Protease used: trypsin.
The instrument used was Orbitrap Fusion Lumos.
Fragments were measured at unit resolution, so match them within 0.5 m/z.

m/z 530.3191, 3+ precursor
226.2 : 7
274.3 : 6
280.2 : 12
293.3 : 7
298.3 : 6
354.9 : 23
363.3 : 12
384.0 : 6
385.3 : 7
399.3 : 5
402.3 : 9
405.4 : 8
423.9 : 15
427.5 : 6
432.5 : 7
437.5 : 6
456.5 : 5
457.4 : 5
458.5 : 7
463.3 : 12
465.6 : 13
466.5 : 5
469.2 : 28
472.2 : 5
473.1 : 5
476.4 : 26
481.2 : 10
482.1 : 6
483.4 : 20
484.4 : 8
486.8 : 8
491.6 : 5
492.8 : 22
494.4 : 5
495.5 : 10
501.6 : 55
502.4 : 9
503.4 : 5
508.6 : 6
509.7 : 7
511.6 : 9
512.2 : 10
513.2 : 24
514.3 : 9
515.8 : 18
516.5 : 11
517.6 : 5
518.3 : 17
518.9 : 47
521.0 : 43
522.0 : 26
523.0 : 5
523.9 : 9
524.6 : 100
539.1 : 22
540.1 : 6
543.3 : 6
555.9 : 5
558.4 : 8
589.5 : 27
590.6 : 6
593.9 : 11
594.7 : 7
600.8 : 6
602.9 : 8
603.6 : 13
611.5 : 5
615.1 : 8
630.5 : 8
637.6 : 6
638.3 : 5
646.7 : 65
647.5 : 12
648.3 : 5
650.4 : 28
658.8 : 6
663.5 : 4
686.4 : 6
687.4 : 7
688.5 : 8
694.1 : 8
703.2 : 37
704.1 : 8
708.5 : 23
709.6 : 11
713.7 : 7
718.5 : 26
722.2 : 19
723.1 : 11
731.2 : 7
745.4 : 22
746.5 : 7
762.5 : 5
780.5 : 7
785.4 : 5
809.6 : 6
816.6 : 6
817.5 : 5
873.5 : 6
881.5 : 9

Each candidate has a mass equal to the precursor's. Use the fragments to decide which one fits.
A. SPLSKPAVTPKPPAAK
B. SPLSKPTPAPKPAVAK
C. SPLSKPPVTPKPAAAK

SPLSKPAVTPKPPAAK, option A.

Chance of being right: 99%
Peak assignments: 280.2 b3-H2O; 298.3 b3; 354.9 y7++; 385.3 b4; 402.3 b12+++ or y12+++; 469.2 y14+++; 483.4 y5; 484.4 y5 13C; 501.6 y15+++; 524.6 p-H2O+++; 539.1 y11++; 611.5 y6; 646.7 y13++; 703.2 y14++; 708.5 y7; 709.6 y7 13C; 722.2 b15++; 780.5 b8; 809.6 y8; 881.5 b9